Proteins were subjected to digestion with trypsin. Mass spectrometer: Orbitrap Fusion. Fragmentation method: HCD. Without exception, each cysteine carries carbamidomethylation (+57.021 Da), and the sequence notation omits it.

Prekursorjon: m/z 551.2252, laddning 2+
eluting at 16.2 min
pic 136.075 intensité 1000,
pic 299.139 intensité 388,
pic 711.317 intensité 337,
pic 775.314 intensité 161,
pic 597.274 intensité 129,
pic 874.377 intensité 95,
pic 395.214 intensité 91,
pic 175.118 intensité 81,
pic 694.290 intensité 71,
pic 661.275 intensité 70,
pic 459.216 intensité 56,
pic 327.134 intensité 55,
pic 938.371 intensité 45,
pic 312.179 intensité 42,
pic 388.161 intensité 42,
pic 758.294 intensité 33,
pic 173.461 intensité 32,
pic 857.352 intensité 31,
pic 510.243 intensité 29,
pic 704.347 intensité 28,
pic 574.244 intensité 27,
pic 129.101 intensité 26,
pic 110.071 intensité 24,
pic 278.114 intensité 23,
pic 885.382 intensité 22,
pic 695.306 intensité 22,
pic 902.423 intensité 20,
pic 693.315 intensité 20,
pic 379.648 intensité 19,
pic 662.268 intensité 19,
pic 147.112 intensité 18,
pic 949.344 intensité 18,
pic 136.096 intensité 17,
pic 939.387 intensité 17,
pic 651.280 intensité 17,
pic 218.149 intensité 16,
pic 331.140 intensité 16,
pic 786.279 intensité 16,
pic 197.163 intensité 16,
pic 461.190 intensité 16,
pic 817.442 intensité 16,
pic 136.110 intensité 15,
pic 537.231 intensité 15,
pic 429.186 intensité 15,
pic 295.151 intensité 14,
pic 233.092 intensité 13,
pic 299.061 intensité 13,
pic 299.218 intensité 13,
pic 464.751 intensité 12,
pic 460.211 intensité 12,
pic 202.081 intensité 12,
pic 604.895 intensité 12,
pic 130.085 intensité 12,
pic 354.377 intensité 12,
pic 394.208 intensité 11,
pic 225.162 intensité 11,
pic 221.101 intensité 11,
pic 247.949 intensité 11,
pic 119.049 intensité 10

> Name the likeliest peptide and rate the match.
YYNSDM(ox)HR - high

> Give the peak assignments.
- immonium Y, 136.075
- a2, 299.139
- y6-CH4SO, 711.317
- y6, 775.314
- y5-CH4SO, 597.274
- y7-CH4SO, 874.377
- y3-CH4SO, 395.214
- y1, 175.118
- y5, 661.275
- y3, 459.216
- b2, 327.134
- y7, 938.371
- y2, 312.179
- y6++, 388.161
- y6-NH3, 758.294
- y4-CH4SO, 510.243
- y4, 574.244
- immonium H, 110.071
- internal YN, 278.114
- y6-NH3++, 379.648
- y5++, 331.140
- y2-NH3, 295.151
- internal NS, 202.081

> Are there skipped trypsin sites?
Missed cleavages: none.

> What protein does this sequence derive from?
Spermidine synthase (Srm, Q64674), residues 278 to 285.

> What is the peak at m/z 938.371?
The peak at m/z 938.371 is y7: the last 7 residues (YNSDMHR), charge 1+.

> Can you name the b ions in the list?
b2.